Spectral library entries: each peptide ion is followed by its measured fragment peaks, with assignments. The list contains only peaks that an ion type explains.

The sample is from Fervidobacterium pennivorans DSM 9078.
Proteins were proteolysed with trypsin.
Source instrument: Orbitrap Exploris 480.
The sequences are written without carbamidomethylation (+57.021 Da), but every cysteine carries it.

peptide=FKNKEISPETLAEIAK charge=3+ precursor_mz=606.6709
120.081 378 F immonium
129.102 999 y1-18
130.086 195 y1-17
147.113 374 y1
218.150 114 y2
331.233 67 y3
372.189 73 int(NKE)
460.276 69 y4
477.267 101 y9-18^2
486.274 221 y9^2
531.313 180 y5
629.337 70 b5-18
641.315 61 int(PETLAE)
644.397 105 y6
745.448 265 y7
847.468 116 b7
874.487 176 y8
971.541 265 y9
Conf.: 98%

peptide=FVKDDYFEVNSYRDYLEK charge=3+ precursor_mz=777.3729
120.081 743 F immonium
129.103 999 y1-18
130.087 185 y1-17
136.076 244 Y immonium
147.113 289 y1
219.150 599 a2
228.172 53 int(VK)
244.130 58 int(KD)
247.145 94 b2
258.146 150 y2-18
276.156 126 y2
277.119 46 int(FE)
359.157 67 int(KDD)
389.240 43 y3
394.124 65 int(DDY)
490.269 34 b4
522.222 31 int(KDDY)
552.306 71 y4
643.824 49 y10^2
695.328 165 y16^3
708.347 33 y11^2
768.359 54 b6
781.881 72 y12^2
823.427 33 y6
863.411 85 y13^2
863.914 102 y13^2 13C
912.414 31 y14-17^2
920.926 106 y14^2
969.438 84 y15-18^2
978.438 298 y15^2
986.492 38 y7
1033.983 61 y16-17^2
1042.490 279 y16^2
1073.527 69 y8
1170.541 35 y9-17
1187.573 165 y9
1286.640 114 y10
1415.690 103 y11
1562.744 56 y12
Conf.: 99%